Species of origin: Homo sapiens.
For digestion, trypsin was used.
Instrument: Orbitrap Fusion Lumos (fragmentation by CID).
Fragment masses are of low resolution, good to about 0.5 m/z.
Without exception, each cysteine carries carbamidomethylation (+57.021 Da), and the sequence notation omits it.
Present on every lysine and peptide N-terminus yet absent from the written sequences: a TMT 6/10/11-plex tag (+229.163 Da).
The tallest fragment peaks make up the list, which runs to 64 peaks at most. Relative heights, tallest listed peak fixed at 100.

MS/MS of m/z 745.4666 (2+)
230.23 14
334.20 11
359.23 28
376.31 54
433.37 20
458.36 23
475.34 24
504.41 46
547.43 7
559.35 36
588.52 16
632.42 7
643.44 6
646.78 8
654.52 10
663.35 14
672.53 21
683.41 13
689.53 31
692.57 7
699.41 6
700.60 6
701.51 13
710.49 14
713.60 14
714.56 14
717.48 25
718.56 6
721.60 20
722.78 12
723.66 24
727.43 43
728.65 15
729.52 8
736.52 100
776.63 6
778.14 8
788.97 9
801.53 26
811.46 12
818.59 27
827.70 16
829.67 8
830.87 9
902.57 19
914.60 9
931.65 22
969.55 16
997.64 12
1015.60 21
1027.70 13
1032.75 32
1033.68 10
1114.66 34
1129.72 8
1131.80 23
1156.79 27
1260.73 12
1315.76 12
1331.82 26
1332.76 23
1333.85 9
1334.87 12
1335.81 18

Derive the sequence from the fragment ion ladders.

From precursor m/z 745.4666 and charge 2+, the neutral mass comes to 1488.919 Da.

y series, C-terminal residue first, counted from water plus a proton (19.018):
y1 376.31: +357.29 = K(+229.16)
y2 475.34: +99.03 = V
y3 588.52: +113.18 = L/I
y4 689.53: +101.01 = T
y5 818.59: +129.06 = E
y6 931.65: +113.06 = L/I
y7 1032.75: +101.10 = T
y8 1131.80: +99.05 = V
Between the last y ion and the whole peptide (MH+): 358.13 = E with the terminal +229.16

b series, read from the N-terminus, starting from a proton (1.007):
b1 359.23: +358.22 = E with the terminal +229.16
b2 458.36: +99.13 = V
b3 559.35: +100.99 = T
b5 801.53: +242.18 = a gap (could be E + L/I, or N + Q, in either order)
b6 902.57: +101.04 = T
b7 1015.60: +113.03 = L/I
b8 1114.66: +99.06 = V
(MH+ - H2O) less the final b ion: 357.26 = K(+229.16)

Matched peptide: EVTLETLVK. Calculated mass: 1488.917 Da. The masses do not tell L from I, so that choice is not read from the ladders.

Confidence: very strong, 99%
Identified fragments:
736.52  p-H2O++
376.31  y1
559.35  b3
1114.66  b8
1032.75  y7
689.53  y4
359.23  b1
818.59  y5
801.53  b5
475.34  y2
1131.80  y8
458.36  b2
931.65  y6
672.53  b4 or y4-NH3
1015.60  b7
902.57  b6
588.52  y3
997.64  b7-H2O
654.52  b4-H2O
1033.68  y7 13C
914.60  y6-NH3